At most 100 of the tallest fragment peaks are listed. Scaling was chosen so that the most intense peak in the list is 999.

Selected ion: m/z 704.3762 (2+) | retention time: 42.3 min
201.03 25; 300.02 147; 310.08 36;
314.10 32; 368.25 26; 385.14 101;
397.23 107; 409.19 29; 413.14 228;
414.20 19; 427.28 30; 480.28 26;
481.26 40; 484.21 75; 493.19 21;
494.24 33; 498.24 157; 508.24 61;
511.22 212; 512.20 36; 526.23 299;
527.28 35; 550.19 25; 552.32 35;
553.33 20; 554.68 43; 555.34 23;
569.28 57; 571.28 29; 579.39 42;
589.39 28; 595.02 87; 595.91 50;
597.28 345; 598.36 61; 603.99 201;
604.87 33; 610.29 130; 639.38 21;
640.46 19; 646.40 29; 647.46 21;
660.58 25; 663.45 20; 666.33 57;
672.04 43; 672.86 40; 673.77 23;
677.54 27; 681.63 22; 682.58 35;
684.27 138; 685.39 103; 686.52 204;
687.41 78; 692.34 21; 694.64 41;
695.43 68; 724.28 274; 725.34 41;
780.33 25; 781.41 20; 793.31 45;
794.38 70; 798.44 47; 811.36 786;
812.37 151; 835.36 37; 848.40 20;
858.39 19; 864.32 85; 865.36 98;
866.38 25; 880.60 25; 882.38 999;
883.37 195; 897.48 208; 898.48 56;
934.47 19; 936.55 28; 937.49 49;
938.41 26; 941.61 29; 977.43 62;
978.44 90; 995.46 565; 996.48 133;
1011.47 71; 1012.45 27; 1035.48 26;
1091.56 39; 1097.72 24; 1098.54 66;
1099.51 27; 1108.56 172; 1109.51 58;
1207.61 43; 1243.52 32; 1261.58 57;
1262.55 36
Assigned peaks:
  201.03 b2
  300.02 b3
  310.08 y2
  385.14 a4
  397.23 y3
  413.14 b4
  414.20 b4 M+1
  493.19 y4-H2O
  494.24 y4-NH3
  498.24 a5 or y9^2+
  508.24 b5-H2O
  511.22 y4
  512.20 y4 M+1
  526.23 b5
  527.28 b5 M+1
  569.28 a6
  579.39 b6-H2O
  597.28 b6
  598.36 b6 M+1
  610.29 y5
  666.33 b7-H2O
  684.27 b7
  724.28 y6
  725.34 y6 M+1
  780.33 b8-H2O
  793.31 y7-H2O
  794.38 y7-NH3
  798.44 b8
  811.36 y7
  812.37 y7 M+1
  864.32 y8-H2O
  865.36 y8-NH3
  866.38 y8-NH3 M+1
  882.38 y8
  883.37 y8 M+1
  897.48 b9
  898.48 b9 M+1
  977.43 y9-H2O
  978.44 y9-NH3
  995.46 y9
  996.48 y9 M+1
  1011.47 b10
  1012.45 b10 M+1
  1091.56 y10-NH3
  1098.54 b11
  1099.51 b11 M+1
  1108.56 y10
  1109.51 y10 M+1
  1207.61 y11
  1243.52 b12-H2O
  1261.58 b12
  1262.55 b12 M+1
Assignment: AEVILASNVNSYK [firm]
Modified residues: none
Monoisotopic mass: 1406.7405 Da
Matched intensity: 78%
Cleavages seen: 11 of 12
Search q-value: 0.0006
Measured neutral mass: 1406.738 Da
Stretches of unproven order: A1-E2

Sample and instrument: enzyme=trypsin. Fragmentation by CID; spectra measured on LTQ Orbitrap Velos. Low-resolution MS/MS; allow 0.5 m/z on fragment masses.